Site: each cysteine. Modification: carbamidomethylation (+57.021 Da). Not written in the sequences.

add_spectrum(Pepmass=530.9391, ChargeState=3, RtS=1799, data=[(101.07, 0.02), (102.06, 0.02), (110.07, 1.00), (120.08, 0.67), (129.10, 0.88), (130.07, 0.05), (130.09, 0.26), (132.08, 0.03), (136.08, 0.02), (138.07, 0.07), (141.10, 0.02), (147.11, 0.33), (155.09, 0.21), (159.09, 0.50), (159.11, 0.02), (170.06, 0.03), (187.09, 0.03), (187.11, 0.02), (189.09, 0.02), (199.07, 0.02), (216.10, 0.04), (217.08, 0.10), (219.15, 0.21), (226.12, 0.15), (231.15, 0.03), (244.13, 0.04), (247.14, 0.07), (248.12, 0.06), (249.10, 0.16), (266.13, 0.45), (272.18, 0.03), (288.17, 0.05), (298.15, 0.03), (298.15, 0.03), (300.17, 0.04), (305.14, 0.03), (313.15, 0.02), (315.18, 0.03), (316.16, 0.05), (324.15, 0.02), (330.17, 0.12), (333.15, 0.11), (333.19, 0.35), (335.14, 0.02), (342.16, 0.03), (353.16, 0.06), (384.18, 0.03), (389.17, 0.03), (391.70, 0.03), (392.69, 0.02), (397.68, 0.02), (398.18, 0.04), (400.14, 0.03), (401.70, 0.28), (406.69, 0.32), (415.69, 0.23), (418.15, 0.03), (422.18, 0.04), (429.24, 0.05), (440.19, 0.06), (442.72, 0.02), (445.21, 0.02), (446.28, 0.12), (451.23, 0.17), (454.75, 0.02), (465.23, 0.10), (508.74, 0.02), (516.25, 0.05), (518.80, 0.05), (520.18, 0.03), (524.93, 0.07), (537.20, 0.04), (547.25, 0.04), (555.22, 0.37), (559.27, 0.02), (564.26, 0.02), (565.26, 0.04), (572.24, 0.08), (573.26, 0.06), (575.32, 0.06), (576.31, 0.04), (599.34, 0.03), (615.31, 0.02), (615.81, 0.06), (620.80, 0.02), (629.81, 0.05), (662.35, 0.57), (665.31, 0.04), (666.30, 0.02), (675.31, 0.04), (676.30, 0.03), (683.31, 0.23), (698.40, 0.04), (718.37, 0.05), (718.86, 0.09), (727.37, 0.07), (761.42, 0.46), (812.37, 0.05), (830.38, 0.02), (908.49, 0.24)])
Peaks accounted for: 110.07 [Imm-H], 129.10 [y1-H2O], 120.08 [Imm-F], 662.35 [y5], 159.09 [Imm-W], 761.42 [y6], 266.13 [b2], 555.22 [b5], 333.19 [y2], 147.11 [y1], 406.69 [b7-H2O++], 130.09 [y1-NH3], 908.49 [y7], 415.69 [b7++], 683.31 [b6], 219.15 [int(FV-CO)], 249.10 [b2-NH3], 330.17 [int(SEL)], 446.28 [y3], 333.15 [b6-H2O++], 465.23 [b8++], 217.08 [int(SE)], 718.86 [y12-NH3++], 247.14 [int(FV)], 727.37 [y12++], 524.93 [precursor-H2O+++], 440.19 [b4], 575.32 [y4], 573.26 [b10++], 353.16 [b3], 248.12 [b2-H2O], 629.81 [b11++], 316.16 [y2-NH3], 718.37 [y12-H2O++], 812.37 [b7-H2O], 518.80 [y8++], 429.24 [int(VSEL)], 516.25 [int(SELW)], 216.10 [int(QS)], 537.20 [b5-H2O], 300.17 [int(LW)], 244.13 [int(DK)], 665.31 [b6-H2O], 422.18 [b4-H2O], 576.31 [y9++], 272.18 [int(LW-CO)], 315.18 [y2-H2O], 342.16 [b6++], 199.07 [int(SE-H2O)], 620.80 [b11-H2O++], 564.26 [b10-H2O++], 830.38 [b7], 102.06 [Imm-E], 189.09 [int(SE-CO)], 159.11 [int(VS-CO)], 454.75 [y7++], 101.07 [Imm-Q], 335.14 [b3-H2O], 187.11 [int(VS)], 508.74 [b9++]
Ranking:
1. HQSSDKFVSELWK (confidence 99%)
Molecular formula: C72H107N19O22
Monoisotopic mass: 1589.7838 Da
Cleavages seen: 12 of 12
Protein match: Myosin-9 (MYH9, P35579)
Taxon: Homo sapiens

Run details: The sample was sourced from Homo sapiens. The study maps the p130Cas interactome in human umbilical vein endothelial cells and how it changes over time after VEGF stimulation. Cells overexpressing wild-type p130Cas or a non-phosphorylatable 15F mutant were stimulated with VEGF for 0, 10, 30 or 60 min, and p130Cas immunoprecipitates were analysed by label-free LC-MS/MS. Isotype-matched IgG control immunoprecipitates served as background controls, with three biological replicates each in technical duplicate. Recorded for this sample: strain: HUVEC; material: endothelial cell lysate immunoprecipitate; treatment: VEGF; time: 10 min; extract: control IP (mouse IgG); method: nanoLC-MS/MS Q Exactive, label-free DDA. Fragmentation type: HCD.